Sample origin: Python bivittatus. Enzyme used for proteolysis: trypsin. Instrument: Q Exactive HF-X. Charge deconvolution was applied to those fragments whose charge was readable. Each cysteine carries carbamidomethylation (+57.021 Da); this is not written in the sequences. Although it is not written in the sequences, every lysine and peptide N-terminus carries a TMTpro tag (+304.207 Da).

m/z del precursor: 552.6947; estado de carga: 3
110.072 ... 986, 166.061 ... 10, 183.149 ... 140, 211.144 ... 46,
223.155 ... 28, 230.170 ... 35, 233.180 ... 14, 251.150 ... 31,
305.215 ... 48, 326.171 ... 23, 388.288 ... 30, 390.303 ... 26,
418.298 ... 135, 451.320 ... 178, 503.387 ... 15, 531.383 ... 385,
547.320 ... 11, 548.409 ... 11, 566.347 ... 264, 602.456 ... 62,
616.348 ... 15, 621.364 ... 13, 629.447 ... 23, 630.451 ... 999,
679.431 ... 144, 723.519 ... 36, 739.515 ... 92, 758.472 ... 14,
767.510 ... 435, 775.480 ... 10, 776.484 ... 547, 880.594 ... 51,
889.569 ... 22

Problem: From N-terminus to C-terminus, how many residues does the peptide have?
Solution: Its length is 9 residues.

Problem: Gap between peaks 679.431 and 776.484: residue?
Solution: gap=97.053; residue=proline (P); residue mass=97.053

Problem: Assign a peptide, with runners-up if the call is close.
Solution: LLVHLPLDK, confident

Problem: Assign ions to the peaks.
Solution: 110.072 H immonium; 183.149 internal-LP-CO; 211.144 internal-LP; 223.155 internal-HL-CO; 251.150 internal-HL; 305.215 whole tag; 326.171 internal-PLD; 390.303 a1; 418.298 b1; 451.320 y1; 503.387 a2; 531.383 b2; 566.347 y2; 602.456 a3; 630.451 b3; 679.431 y3; 739.515 a4; 758.472 y4-H2O; 767.510 b4; 776.484 y4; 880.594 b5; 889.569 y5

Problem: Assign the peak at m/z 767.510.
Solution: The m/z 767.510 peak is b4, meaning the first 4 residues (LLVH), charge 1+.

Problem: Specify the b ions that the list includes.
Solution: b1, b2, b3, b4 and b5.